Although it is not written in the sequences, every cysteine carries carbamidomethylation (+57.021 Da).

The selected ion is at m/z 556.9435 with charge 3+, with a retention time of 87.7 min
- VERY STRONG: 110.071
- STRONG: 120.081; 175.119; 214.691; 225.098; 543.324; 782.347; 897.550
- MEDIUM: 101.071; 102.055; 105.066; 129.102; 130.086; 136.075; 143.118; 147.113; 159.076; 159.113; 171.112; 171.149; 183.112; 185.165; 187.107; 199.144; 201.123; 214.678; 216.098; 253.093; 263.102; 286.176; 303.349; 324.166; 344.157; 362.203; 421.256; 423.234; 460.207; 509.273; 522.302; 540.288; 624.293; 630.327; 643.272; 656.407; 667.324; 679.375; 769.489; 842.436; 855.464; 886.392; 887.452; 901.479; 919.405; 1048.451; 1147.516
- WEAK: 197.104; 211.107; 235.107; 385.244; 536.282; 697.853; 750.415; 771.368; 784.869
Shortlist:
1) HSVVVVEHDMDFVR, 0.99
Mods: none | Precursor error: -0.2 ppm | Share of listed intensity explained: 52% | Bonds covered: 11 of 13 | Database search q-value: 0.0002 | Precursor neutral mass: 1667.809 Da | Order not fixed by the main ion series: H1-S2, F12-V13
Assigned peaks:
102.055 → imm. E
110.071 → imm. H
120.081 → imm. F
159.113 → int. SV-CO
171.149 → int. VV-CO
175.119 → y_1
187.107 → int. SV
197.104 → a_2
199.144 → int. VV
225.098 → b_2
235.107 → int. DF-CO
253.093 → int. HD
263.102 → int. DF
286.176 → int. SVV
324.166 → b_3
385.244 → int. SVVV
421.256 → y_3
423.234 → b_4
460.207 → y_7^2+
522.302 → b_5
536.282 → y_4
667.324 → y_5
750.415 → b_7
782.347 → y_6
919.405 → y_7
1048.451 → y_8
1147.516 → y_9

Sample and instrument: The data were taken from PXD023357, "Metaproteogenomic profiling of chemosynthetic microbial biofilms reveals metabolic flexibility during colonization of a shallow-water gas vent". Sample conditions: organism: microbial mat metagenome (Epsilon- and Gammaproteobacteria); material: filamentous microbial biofilm; setting: shallow-water marine gas vent, about 3 m depth; extract: total protein, Laemmli buffer and urea, in-gel trypsin digest; method: label-free nanoLC-MS/MS, C18, Q Exactive HF, data-dependent acquisition. Proteins were cut into peptides with trypsin.